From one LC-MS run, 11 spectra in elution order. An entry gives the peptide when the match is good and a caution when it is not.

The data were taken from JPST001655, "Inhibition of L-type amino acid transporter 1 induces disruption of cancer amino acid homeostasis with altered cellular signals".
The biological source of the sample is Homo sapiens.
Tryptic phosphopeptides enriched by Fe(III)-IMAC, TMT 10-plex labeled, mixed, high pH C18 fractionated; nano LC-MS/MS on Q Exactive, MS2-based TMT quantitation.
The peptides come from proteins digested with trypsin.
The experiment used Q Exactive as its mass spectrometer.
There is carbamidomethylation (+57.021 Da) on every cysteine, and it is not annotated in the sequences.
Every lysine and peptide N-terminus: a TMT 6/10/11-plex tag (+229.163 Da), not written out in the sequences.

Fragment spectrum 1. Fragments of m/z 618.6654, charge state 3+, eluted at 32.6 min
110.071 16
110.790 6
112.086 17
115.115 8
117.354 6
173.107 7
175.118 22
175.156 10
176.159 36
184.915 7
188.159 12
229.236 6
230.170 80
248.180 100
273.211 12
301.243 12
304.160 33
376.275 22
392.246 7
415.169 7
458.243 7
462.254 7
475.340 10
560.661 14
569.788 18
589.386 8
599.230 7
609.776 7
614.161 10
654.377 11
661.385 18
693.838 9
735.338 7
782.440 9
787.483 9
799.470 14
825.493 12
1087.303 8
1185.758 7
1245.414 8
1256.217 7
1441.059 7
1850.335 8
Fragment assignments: none
Sequences that fit: none found
Neutral mass: 1852.974 Da

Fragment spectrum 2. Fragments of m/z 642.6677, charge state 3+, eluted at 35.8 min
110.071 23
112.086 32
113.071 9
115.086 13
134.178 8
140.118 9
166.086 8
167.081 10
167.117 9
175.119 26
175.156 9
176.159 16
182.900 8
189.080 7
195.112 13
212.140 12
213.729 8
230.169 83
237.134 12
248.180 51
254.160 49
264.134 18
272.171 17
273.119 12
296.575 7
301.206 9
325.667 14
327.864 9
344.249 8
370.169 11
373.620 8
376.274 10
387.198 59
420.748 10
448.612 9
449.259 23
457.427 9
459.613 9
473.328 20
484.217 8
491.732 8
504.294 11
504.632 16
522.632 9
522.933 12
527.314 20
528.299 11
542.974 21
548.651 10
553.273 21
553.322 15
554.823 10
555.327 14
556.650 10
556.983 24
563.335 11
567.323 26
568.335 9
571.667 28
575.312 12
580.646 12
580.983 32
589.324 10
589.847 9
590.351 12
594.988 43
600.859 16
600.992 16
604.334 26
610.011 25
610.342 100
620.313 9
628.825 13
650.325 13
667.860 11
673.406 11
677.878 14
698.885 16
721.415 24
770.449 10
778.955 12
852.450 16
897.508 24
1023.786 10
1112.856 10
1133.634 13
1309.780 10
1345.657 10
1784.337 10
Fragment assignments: none
Sequences that fit: not identified
Neutral mass: 1924.981 Da

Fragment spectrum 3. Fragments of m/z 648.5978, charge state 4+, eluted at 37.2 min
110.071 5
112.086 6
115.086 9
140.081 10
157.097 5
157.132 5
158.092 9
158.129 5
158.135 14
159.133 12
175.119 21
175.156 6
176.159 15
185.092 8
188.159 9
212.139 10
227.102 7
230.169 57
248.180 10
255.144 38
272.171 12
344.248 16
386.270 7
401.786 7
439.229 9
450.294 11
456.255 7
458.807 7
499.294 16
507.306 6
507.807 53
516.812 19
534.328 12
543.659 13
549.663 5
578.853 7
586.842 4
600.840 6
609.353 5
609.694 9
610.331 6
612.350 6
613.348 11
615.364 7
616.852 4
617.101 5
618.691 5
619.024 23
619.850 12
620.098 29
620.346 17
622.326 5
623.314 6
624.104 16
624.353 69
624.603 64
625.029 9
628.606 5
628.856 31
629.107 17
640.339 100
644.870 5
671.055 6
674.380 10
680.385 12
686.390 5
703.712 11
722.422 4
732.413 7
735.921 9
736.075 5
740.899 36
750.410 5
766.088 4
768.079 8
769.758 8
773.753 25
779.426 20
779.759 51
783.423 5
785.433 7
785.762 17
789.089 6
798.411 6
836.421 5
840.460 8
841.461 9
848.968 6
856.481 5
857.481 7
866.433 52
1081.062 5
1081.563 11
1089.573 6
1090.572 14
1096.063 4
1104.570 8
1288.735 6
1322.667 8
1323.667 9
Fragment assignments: none
Sequences that fit: no confident match
Neutral mass: 2590.362 Da

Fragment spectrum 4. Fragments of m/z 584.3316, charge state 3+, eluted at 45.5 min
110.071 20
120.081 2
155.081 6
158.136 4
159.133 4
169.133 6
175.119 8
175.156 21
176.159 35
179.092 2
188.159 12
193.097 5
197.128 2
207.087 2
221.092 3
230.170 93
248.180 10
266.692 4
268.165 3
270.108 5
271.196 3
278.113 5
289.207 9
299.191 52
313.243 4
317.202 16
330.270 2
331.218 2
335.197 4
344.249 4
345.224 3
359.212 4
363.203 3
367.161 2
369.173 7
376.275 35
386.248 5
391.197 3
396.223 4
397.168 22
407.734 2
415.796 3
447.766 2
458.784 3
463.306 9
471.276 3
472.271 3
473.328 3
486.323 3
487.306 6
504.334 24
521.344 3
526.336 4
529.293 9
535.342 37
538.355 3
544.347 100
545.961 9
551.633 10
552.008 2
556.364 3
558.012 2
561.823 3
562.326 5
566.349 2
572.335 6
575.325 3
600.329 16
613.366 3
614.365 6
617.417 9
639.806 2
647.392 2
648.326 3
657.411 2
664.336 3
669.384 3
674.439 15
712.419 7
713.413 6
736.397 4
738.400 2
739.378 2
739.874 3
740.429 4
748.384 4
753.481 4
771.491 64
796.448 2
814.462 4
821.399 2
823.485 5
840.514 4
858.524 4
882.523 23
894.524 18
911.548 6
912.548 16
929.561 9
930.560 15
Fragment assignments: none
Sequences that fit: no peptide assigned
Neutral mass: 1749.973 Da

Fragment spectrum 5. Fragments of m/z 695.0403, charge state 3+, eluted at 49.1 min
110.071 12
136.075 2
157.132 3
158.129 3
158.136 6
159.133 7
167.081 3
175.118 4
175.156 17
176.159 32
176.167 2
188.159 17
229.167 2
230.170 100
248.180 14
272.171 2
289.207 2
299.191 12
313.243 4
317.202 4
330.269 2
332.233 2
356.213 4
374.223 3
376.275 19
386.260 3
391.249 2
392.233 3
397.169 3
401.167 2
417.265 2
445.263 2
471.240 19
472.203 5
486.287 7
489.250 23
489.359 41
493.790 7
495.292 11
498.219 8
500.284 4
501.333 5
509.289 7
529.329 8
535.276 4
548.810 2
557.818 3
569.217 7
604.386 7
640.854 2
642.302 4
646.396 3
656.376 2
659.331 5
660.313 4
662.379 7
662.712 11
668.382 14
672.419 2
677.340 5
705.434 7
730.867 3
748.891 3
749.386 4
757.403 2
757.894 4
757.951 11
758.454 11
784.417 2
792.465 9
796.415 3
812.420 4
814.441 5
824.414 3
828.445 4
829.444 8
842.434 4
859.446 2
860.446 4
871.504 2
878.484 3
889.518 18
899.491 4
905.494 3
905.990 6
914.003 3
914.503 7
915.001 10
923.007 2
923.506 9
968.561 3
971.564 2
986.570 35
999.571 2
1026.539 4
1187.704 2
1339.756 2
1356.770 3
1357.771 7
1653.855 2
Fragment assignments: none
Sequences that fit: no peptide assigned
Neutral mass: 2082.099 Da

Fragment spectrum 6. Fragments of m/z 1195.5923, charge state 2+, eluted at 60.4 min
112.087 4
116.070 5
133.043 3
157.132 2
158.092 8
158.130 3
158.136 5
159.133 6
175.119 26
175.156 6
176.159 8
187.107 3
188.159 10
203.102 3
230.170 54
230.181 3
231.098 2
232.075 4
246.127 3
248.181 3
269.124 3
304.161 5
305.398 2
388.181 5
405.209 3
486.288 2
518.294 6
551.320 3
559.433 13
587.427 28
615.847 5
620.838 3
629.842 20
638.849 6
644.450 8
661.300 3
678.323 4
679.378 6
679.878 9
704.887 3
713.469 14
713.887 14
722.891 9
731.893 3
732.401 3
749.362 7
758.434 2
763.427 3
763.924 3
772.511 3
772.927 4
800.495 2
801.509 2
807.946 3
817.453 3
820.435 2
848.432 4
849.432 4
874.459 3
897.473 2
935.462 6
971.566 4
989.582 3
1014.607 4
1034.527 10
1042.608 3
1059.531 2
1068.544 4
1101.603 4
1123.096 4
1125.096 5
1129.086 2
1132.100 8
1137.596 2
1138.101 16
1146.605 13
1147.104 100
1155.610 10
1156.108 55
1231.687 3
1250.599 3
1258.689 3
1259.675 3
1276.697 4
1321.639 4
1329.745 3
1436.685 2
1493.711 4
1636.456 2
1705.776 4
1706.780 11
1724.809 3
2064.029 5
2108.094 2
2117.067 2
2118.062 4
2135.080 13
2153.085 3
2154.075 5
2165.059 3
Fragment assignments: 112.09 = imm(R-NH3) | 133.04 = imm(C(cam)) | 158.09 = y_1-NH3 | 175.12 = y_1 | 230.17 = intact tag | 304.16 = y_2 | 388.18 = y_3-NH3 | 405.21 = y_3 | 518.29 = y_4 | 559.43 = a_1 | 587.43 = b_1 | 629.84 = b_9-H3PO4++ | 644.45 = b_2 | 661.30 = y_5-NH3 | 678.32 = y_5 | 679.38 = b_10-H3PO4++ | 679.88 = b_10-H3PO4++ isotope | 713.47 = b_3-H3PO4 | 722.89 = b_11-H3PO4++ | 749.36 = y_6 | 800.50 = b_4-H3PO4 | 807.95 = b_13-H3PO4++ | 848.43 = y_7 | 935.46 = y_8 | 971.57 = b_6-H3PO4 | 1034.53 = y_9 | 1042.61 = b_7-H3PO4 | 1146.61 = prec-H3PO4++ | 1250.60 = y_11 | 1258.69 = b_9-H3PO4 | 1321.64 = y_12 | 1705.78 = y_17-H3PO4
Sequences that fit: {"KGS[+79.9663]SGNASEVSVACLTER": "fair, 70%", "KGSS[+79.9663]GNASEVSVACLTER": "speculative, 30%"}
Positional isomers that this scan does not fully resolve.
Source protein: Cytospin-A (SPECC1L, Q69YQ0) | Protein positions: 382-399 | Taxon: Homo sapiens | Neutral mass: 2389.170 Da

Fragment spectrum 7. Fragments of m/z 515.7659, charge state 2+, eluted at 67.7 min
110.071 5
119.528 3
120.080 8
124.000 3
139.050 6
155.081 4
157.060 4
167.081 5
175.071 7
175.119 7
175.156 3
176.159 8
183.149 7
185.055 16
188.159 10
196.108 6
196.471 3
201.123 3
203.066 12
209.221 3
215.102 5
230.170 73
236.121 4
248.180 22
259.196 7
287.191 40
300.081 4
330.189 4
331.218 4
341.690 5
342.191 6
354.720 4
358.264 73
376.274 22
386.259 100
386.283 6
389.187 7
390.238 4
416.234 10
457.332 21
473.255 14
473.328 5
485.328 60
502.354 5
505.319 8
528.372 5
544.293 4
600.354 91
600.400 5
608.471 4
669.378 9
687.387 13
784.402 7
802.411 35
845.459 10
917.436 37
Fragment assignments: none
Sequences that fit: no peptide assigned
Neutral mass: 1029.517 Da

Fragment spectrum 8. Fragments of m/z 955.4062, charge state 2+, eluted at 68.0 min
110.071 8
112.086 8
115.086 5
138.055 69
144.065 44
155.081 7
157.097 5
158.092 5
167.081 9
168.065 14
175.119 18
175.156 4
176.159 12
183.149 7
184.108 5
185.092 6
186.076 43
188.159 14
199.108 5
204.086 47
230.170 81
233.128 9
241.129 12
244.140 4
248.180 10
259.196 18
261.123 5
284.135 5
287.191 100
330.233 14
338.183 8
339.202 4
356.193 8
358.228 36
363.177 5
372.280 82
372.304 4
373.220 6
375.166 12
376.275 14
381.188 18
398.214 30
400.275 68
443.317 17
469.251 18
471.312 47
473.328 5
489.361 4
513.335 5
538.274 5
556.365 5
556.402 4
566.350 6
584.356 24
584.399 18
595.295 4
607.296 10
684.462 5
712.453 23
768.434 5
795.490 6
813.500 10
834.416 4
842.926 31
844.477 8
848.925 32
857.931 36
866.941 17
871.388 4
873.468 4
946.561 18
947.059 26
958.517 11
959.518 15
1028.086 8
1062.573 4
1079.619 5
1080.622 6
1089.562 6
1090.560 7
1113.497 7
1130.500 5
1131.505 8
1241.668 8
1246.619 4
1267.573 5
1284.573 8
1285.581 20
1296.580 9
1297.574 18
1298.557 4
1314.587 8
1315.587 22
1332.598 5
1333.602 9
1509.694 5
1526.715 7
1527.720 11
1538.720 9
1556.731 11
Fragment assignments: 112.09 = imm(R-NH3) | 158.09 = y_1-NH3 | 175.12 = y_1 | 230.17 = intact tag | 244.14 = y_2-H3PO4 | 259.20 = a_1 | 287.19 = b_1 | 372.28 = a_2 | 375.17 = PYN internal | 398.21 = y_4-H3PO4 | 400.28 = b_2 | 469.25 = y_5-H3PO4 | 556.37 = a_4 | 566.35 = b_4-H2O | 584.36 = b_4 | 844.48 = b_6 | 958.52 = b_7 | 1089.56 = b_8 | 1090.56 = b_8 isotope
Sequences that fit: {"GLPSPYNMSS[+79.9663]APGS[+79.9663]R": "fair, 65%", "GLPSPYNMS[+79.9663]SAPGS[+79.9663]R": "speculative, 30%"}
Positional isomers that this scan does not fully resolve.
Source protein: Desmoplakin (DSP, P15924) | Protein positions: 2812-2826 | Taxon: Homo sapiens | Neutral mass: 1908.798 Da

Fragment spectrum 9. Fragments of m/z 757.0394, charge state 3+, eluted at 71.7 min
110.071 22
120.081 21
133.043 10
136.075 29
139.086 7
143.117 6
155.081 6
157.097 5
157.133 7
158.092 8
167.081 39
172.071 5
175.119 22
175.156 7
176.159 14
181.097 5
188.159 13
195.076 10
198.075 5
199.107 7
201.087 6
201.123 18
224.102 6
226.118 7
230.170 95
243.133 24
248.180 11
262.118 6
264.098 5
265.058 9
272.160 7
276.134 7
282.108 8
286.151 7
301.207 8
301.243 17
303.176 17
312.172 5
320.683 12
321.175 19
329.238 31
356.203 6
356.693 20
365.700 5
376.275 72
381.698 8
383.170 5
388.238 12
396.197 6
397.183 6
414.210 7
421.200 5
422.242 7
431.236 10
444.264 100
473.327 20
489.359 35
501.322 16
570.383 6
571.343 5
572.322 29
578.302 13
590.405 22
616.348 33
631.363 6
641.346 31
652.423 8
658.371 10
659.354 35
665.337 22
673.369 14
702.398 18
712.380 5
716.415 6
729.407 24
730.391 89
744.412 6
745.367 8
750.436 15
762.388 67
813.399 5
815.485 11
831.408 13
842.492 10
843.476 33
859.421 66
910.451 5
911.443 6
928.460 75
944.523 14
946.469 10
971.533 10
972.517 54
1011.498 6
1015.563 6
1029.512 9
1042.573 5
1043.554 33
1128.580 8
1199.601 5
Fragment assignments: none
Sequences that fit: none found
Neutral mass: 2268.096 Da

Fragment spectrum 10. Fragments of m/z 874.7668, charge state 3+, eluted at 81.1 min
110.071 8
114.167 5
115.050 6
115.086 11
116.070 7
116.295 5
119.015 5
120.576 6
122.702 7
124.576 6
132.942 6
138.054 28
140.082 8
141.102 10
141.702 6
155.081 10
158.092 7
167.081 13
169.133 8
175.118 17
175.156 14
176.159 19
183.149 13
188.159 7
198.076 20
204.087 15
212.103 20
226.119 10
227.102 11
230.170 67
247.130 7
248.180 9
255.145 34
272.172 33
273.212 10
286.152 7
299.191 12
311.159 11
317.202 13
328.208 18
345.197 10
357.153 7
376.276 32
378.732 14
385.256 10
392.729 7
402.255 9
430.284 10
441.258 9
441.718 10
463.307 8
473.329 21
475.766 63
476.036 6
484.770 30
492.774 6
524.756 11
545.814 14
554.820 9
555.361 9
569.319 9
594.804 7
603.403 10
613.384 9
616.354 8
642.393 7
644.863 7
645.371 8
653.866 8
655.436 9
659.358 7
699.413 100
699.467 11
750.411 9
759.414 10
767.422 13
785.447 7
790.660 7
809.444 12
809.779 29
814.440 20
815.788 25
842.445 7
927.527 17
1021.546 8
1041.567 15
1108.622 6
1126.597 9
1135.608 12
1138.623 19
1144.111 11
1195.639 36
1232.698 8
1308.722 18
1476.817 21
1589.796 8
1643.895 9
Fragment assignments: none
Sequences that fit: no peptide assigned
Neutral mass: 2621.279 Da

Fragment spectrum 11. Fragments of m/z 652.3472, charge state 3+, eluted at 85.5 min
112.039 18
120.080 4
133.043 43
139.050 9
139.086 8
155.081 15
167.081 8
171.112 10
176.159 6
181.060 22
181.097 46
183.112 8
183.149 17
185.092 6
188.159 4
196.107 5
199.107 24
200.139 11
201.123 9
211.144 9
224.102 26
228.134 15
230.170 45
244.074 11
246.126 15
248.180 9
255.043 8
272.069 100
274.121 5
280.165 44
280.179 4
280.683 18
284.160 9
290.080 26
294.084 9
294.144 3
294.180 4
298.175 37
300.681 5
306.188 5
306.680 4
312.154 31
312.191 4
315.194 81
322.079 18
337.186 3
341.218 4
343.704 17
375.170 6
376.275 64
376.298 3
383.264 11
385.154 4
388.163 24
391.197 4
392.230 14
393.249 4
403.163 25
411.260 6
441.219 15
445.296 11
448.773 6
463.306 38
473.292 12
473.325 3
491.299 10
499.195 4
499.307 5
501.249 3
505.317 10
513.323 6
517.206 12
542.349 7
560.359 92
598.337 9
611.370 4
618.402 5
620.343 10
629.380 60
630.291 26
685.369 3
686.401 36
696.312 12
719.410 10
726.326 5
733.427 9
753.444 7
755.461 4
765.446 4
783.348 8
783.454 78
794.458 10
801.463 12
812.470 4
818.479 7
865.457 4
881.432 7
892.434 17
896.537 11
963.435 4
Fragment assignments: none
Sequences that fit: unknown
Neutral mass: 1954.020 Da